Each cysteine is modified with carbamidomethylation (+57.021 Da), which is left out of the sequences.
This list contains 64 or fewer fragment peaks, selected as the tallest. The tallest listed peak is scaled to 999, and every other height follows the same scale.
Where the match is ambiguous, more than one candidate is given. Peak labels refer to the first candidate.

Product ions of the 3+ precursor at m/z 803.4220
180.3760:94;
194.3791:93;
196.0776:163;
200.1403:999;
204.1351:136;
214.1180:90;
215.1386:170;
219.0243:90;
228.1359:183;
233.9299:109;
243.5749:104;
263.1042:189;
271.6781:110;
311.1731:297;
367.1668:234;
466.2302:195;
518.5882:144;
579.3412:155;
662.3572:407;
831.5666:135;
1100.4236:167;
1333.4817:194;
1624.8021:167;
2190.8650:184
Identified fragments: y2 +GK (204.1351); y3 +M[+31.9898] (367.1668); y4 +V (466.2302); y6 +PV (662.3572); b2 +NI (228.1359); b3-H2O (311.1731); a2 (200.1403); int. IT (215.1386)
Possible peptides:
1. NITLSLVANPSHLEAADPVVM[+31.9898]GK (40%)
Precursor neutral mass: 2407.244 Da

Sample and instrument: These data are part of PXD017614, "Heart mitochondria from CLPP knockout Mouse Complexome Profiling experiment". Material from Mus musculus was analysed. The sample: material: heart mitochondria; extract: digitonin, BN-PAGE gel slices. Enzymatic digestion was performed using trypsin. Analysis was carried out on Q Exactive. Where isotope peaks gave a fragment's charge, it was converted to its singly charged m/z.